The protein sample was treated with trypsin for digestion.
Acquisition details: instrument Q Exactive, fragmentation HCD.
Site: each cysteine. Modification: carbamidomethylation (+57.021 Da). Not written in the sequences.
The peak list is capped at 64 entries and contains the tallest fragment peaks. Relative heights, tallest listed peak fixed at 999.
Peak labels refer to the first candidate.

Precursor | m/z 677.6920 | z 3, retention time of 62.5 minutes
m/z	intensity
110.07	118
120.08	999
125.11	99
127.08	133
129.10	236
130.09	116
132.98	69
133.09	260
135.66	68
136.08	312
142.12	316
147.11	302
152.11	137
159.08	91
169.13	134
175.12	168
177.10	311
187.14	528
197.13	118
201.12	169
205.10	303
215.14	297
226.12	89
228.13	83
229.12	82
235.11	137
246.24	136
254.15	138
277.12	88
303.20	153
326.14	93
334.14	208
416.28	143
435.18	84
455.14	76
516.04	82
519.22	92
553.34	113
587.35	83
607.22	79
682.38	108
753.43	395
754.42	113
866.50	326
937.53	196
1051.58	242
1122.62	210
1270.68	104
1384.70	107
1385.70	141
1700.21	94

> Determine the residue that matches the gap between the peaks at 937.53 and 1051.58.
The gap is 114.05, which matches asparagine (N), residue mass 114.04.

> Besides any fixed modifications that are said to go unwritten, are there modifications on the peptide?
No reportable modification.

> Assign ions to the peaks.
| m/z | ion |
|---|---|
| 147.11 | y1+ +K |
| 303.20 | y3+ +GV |
| 152.11 | y3++ |
| 416.28 | y4+ +L |
| 553.34 | y5+ +H |
| 682.38 | y6+ +E |
| 753.43 | y7+ +A |
| 866.50 | y8+ +L |
| 937.53 | y9+ +A |
| 1051.58 | y10+ +N |
| 1122.62 | y11+ +A |
| 1384.70 | y13+ +DF |
| 215.14 | b2+ +LT |
| 129.10 | y1-H2O+ |
| 130.09 | y1-NH3+ |
| 197.13 | b2-H2O+ |
| 254.15 | b3-H2O+ |
| 187.14 | a2+ |
| 159.08 | internal TG |
| 177.10 | internal GF-CO |
| 201.12 | internal EV-CO |
| 205.10 | internal GF |
| 229.12 | internal EV |
| 277.12 | internal FE |
| 334.14 | internal GFE |
| 435.18 | internal TGFE |
| 110.07 | immonium H |
| 120.08 | immonium F |
| 1385.70 | y13+ isotope |

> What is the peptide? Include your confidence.
LTGFEVDFANALAEHLGVK
Reliability: very strong, 99%
Other contenders: n/a

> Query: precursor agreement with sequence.
Theoretical m/z = 677.6897, thus error = +3.4 ppm.

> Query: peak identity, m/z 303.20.
The annotation at m/z 303.20 is y3+, which stands for the last 3 residues (GVK), charge 1+.